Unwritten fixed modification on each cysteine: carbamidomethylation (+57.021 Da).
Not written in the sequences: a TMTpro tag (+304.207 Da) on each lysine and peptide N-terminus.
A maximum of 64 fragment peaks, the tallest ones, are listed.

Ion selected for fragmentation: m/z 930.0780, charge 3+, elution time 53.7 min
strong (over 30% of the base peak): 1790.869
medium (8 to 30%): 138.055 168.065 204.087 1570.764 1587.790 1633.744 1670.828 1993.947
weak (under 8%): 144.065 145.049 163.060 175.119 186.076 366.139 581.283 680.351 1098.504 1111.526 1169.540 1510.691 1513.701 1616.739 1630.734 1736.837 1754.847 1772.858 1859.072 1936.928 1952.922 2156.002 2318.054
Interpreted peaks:
  175.119 y1 +R
  581.283 y4 +GWY
  680.351 y5 +V
  1098.504 y9
  1169.540 y10 +A
  138.055 HexNAc fragment
  144.065 HexNAc fragment
  168.065 HexNAc-2H2O
  186.076 HexNAc-H2O
  204.087 HexNAc
  366.139 HexHexNAc
  1587.790 Y0
  1790.869 Y1
  1936.928 Y1+Fuc
  1993.947 Y2
  2156.002 Y3
  2318.054 Y4
Peptide call: N[Glycan:HexNAc2Hex4Fuc1]ATGMEVGWYR
Probability: 90%
Other contenders: none in contention
PTMs: an N-glycan of composition HexNAc2Hex4Fuc1 on N1 | Chemical formula: C110[13C]7H183N19[15N]2O54S | From protein: Myelin-oligodendrocyte glycoprotein (Mog, Q63345) | Organism: Rattus norvegicus | Measured neutral mass: 2787.212 Da | Order not fixed by the main ion series: T3-E6, G8-Y10

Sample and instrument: Sample origin: Rattus norvegicus. Cleavage enzyme: trypsin. The peptides were measured on Q Exactive HF.